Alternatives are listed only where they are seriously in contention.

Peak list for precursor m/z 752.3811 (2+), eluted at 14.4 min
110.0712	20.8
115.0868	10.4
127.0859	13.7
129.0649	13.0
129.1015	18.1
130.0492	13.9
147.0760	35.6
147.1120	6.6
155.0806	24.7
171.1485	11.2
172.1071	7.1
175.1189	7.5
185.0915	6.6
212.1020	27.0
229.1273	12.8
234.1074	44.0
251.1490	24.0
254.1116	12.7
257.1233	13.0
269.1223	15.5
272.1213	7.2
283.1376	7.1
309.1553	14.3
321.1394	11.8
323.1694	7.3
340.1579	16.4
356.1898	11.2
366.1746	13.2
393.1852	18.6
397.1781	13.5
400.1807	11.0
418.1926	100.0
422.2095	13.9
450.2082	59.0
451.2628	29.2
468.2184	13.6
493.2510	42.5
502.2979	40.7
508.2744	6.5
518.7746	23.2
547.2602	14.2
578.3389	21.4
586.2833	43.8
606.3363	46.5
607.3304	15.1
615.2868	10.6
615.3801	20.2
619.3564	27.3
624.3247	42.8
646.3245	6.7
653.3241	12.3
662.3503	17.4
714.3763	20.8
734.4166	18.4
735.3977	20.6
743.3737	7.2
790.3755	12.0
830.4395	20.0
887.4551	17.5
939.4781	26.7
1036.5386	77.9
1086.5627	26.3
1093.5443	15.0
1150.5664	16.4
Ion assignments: y1 147.0760, y2 234.1074, y3 321.1394, y4 418.1926, y6 586.2833, y7 714.3763, y9 939.4781, y10 1036.5386, y10++ 518.7746, y11 1093.5443, y12 1150.5664, y13++ 624.3247, b2 129.0649, b4 257.1233, b7 468.2184, b10 790.3755, b12++ 508.2744, b13 1086.5627, y1-NH3 130.0492, y4-H2O 400.1807, b6-H2O 393.1852, b7-H2O 450.2082, b8-H2O 547.2602, a3 172.1071, a4 229.1273, parent-H2O++ 743.3737, GP-CO internal 127.0859, GP internal 155.0806, PS internal 185.0915, GPG internal 212.1020, PSS-H2O internal 254.1116, GPGG internal 269.1223, PSS internal 272.1213, GAGP internal 283.1376, PGGP internal 309.1553, PPQ internal 323.1694, PPQK internal 451.2628, PPQKPA internal 619.3564
Suggested sequence: AGAGPGGPPQKPAPSSQ (confidence 99%)
Mods: none
Calculated monoisotopic mass: 1502.7478 Da
Error: -0.1 ppm
Intensity explained: 65%
Protein's organism: Homo sapiens
Residues whose order the peaks leave open: A1-G2, A3-G4, P9-Q10

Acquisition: Origin (species): Homo sapiens. Sample conditions: run type: fraction series; strain: MHCC97H; material: cells; health: hepatocellular carcinoma; method: Q Exactive, data-dependent LC-MS/MS. The peptide ions were fragmented by HCD.